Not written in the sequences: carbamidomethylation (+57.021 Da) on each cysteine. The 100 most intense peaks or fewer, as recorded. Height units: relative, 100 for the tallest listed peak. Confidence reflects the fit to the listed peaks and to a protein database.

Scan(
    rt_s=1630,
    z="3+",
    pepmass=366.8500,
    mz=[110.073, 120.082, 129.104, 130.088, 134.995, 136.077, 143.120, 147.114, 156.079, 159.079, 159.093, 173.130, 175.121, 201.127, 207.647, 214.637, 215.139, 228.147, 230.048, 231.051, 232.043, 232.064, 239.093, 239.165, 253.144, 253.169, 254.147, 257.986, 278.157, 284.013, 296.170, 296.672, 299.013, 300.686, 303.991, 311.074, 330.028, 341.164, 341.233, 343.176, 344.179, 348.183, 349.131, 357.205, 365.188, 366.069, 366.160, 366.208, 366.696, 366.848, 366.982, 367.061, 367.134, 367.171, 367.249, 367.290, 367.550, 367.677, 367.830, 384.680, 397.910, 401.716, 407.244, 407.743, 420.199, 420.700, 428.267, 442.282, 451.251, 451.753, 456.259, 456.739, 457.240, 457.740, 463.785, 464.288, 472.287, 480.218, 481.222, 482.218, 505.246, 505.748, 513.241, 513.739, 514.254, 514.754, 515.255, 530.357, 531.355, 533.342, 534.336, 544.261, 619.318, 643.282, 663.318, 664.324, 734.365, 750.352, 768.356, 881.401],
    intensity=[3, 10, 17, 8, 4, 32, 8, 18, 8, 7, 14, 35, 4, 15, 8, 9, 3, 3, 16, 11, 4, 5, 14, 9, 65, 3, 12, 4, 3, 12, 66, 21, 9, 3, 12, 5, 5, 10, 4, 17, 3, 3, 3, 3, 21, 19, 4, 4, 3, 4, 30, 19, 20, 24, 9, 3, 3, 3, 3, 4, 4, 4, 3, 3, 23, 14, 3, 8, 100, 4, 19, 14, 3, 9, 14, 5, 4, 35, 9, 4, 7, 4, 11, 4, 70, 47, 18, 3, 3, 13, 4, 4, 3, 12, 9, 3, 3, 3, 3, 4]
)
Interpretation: ADRLYDSMK
Match probability: 99%
Could also be: none close
PTMs: none
Error: +9.7 ppm
Share of listed intensity explained: 31%
Observed mass: 1097.528 Da
Residues the ladder does not order: none
Assignments: 147.114 y1, 278.157 y2, 365.188 y3, 480.218 y4, 643.282 y5, 456.739 y7 2+, 514.254 y8 2+, 343.176 b3, 456.259 b4, 619.318 b5, 129.104 y1-H2O, 130.088 y1-NH3, 505.246 y8-H2O 2+, 159.079 a2, 428.267 a4, 366.848 precursor 3+, 136.077 Imm-Y, 344.179 b3 13C, 457.240 y7 2+ 13C, 481.222 y4 13C, 505.748 y8-H2O 2+ 13C, 514.754 y8 2+ 13C, 515.255 y8 2+ 13C2

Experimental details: Species sampled: Homo sapiens. Fragmentation type: HCD.